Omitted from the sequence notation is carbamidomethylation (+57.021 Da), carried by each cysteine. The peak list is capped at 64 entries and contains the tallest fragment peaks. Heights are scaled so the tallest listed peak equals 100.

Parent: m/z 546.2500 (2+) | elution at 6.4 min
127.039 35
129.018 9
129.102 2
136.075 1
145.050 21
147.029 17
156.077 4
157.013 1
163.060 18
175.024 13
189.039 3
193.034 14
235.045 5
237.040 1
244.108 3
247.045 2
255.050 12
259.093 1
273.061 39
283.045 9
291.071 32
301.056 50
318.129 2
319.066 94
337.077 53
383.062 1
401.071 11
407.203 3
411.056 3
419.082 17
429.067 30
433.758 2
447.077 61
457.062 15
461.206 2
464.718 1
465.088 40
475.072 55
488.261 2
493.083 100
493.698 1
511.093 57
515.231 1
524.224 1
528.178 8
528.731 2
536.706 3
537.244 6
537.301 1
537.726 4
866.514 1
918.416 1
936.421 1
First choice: YDSTHGKFH 0.90
Modifications: none; Chemical formula: C49H66N14O15; Error: +2.0 ppm; Explained intensity: 2%; Cleavages seen: 4 of 8; Protein: Glyceraldehyde-3-phosphate dehydrogenase (GAPDH, P04406); Residues: 49-57; Observed mass: 1090.485 Da; Order taken from the database: S3-H5, G6-F8
Peaks accounted for: 136.075 -> Imm-Y, 156.077 -> y1, 407.203 -> y7^2, 464.718 -> y8^2, 488.261 -> y4, 537.244 -> p-H2O^2, 918.416 -> b8-H2O, 936.421 -> b8

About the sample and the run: The sample derives from Homo sapiens. Sample details: strain: A375; material: melanoma cells; genotype: wild type; extract: MHC class I immunopeptides (mild acid elution); method: Orbitrap Astral, data dependent acquisition. Peptides analyzed as is, no protease digest. Fragmentation used: HCD.